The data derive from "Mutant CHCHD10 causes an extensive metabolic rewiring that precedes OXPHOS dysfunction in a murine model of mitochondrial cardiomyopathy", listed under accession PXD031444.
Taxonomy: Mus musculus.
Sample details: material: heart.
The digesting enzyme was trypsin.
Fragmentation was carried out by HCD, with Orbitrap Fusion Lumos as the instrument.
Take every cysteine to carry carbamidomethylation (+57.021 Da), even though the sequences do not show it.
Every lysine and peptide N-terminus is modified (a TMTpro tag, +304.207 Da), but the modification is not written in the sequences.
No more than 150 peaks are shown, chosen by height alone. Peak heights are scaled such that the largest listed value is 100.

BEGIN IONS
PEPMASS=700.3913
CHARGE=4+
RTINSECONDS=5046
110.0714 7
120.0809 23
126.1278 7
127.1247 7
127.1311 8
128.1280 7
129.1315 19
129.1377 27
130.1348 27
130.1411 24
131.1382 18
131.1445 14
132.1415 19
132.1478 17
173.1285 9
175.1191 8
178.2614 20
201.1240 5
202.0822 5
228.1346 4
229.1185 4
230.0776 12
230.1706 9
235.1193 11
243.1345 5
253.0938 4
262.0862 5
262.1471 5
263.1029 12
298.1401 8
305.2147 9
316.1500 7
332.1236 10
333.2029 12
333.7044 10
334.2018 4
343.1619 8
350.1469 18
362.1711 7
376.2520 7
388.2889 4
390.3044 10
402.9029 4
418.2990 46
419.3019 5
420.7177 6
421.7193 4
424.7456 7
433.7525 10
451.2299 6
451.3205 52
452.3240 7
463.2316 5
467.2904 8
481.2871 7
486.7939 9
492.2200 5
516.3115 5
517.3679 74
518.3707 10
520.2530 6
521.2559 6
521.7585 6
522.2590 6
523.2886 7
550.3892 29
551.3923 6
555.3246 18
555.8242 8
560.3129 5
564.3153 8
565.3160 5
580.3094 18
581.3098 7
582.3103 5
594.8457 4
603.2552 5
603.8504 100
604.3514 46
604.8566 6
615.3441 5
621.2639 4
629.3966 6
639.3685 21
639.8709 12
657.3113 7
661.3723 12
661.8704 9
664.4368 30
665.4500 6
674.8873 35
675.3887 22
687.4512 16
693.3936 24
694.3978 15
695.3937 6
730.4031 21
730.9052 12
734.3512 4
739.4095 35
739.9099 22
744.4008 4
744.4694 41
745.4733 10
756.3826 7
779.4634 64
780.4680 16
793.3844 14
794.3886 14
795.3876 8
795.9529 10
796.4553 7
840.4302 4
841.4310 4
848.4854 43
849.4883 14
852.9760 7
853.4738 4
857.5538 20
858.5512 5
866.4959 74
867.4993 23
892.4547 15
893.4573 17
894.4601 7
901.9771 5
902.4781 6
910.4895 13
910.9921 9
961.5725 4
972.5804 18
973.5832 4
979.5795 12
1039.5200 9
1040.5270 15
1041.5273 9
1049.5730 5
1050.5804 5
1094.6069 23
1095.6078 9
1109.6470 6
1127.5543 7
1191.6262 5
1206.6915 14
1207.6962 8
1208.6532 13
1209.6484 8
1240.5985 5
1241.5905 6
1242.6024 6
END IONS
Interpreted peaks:
451.3205: y1 +K
550.3892: y2 +V
687.4512: y3 +H
744.4694: y4 +G
857.5538: y5 +I
972.5804: y6 +D
486.7939: y6²⁺
1109.6470: y7 +H
555.3246: y7²⁺
1206.6915: y8 +P
603.8504: y8²⁺
402.9029: y8³⁺
639.3685: y9²⁺ +A
674.8873: y10²⁺ +A
739.4095: y11²⁺ +E
795.9529: y12²⁺ +L
852.9760: y13²⁺ +N
910.4895: y14²⁺ +D
418.2990: b1 +I
517.3679: b2 +V
664.4368: b3 +F
779.4634: b4 +D
866.4959: b5 +S
979.5795: b6 +I
1094.6069: b7 +D
1208.6532: b8 +N
594.8457: y8-H2O²⁺
730.4031: y11-H2O²⁺
901.9771: y14-NH3²⁺
848.4854: b5-H2O
961.5725: b6-H2O
1191.6262: b8-NH3
390.3044: a1
173.1285: internal SI-CO
201.1240: internal SI
202.0822: internal DN-CO
228.1346: internal NL
229.1185: internal ID
230.0776: internal DN
235.1193: internal PH
243.1345: internal LE
253.0938: internal HD
263.1029: internal FD
298.1401: internal DSI-H2O
316.1500: internal DSI
343.1619: internal IDN
350.1469: internal PHD
362.1711: internal VFD
463.2316: internal PHDI
520.2530: internal PHDIG
657.3113: internal PHDIGH
110.0714: imm. H
120.0809: imm. F
305.2147: whole tag
126.1278: tag reporter
127.1247: tag reporter
127.1311: tag reporter
128.1280: tag reporter
129.1315: tag reporter
129.1377: tag reporter
130.1348: tag reporter
130.1411: tag reporter
131.1382: tag reporter
131.1445: tag reporter
132.1415: tag reporter
132.1478: tag reporter
419.3019: b1 M+1
452.3240: y1 M+1
518.3707: b2 M+1
551.3923: y2 M+1
555.8242: y7²⁺ M+1
604.3514: y8²⁺ M+1
604.8566: y8²⁺ M+2
639.8709: y9²⁺ M+1
675.3887: y10²⁺ M+1
730.9052: y11-H2O²⁺ M+1
739.9099: y11²⁺ M+1
745.4733: y4 M+1
780.4680: b4 M+1
796.4553: y12²⁺ M+1
849.4883: b5-H2O M+1
853.4738: y13²⁺ M+1
858.5512: y5 M+1
867.4993: b5 M+1
902.4781: y14-NH3²⁺ M+1
910.9921: y14²⁺ M+1
973.5832: y6 M+1
1095.6078: b7 M+1
1207.6962: y8 M+1
1209.6484: b8 M+1
Rank 1: IVFDSIDNLEAAPHDIGHVK (prob. 0.99)
Modified residues: only the fixed ones
Mass error: +3.6 ppm
Bond coverage: 19 of 19
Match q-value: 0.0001
Species: Mus musculus
Measured neutral mass: 2797.536 Da
Residues whose order the peaks leave open: none